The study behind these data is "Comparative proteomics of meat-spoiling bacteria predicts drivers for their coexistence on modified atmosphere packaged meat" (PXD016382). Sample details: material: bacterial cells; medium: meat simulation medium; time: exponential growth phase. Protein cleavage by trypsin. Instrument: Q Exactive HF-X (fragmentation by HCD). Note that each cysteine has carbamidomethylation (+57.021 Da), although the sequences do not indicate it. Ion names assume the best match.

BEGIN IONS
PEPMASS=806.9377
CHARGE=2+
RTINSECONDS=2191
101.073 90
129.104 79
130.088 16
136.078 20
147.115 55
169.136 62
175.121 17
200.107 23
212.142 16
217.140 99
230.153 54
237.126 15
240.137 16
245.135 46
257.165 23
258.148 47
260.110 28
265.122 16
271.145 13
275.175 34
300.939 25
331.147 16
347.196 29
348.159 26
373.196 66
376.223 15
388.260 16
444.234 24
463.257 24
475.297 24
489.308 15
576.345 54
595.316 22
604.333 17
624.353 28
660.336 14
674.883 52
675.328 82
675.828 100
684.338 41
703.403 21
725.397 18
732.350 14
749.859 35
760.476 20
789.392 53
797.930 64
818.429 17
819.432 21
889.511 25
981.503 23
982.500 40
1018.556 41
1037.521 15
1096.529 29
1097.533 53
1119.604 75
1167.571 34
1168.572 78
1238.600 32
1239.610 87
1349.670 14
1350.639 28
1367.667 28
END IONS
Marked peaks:
101.073,Imm-Q
129.104,y1-H2O
1119.604,y10
797.930,precursor-H2O²⁺
147.115,y1
576.345,y5
674.883,y12²⁺
258.148,y2-NH3
1018.556,y9
275.175,y2
624.353,y11²⁺
348.159,b3-H2O
889.511,y8
257.165,y2-H2O
595.316,b5
136.078,Imm-Y
725.397,y13²⁺
265.122,b2
388.260,y3
130.088,y1-NH3
1037.521,b9
489.308,y4
237.126,a2
Top candidate: YTTKTEEAISTLQK - almost certain
Chemical formula: C70H117N17O26; Matched intensity: 36%; Cleavages seen: 11 of 13; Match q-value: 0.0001; Protein: Peptidoglycan binding-like domain-containing protein (BN424_mp0034, A0A1Z5AWZ8); Residues: 34-47; Organism: Carnobacterium maltaromaticum; Order not shown by the fragments: E7-I9
Likely co-fragmented peptide: LMQAADYDVEKAEK [z=2] - b2 245.135, y3 347.196, b3 373.196, b4 444.234, y4 475.297, y6 703.403, y8 981.503, y9 1096.529, y10 1167.571, y11 1238.600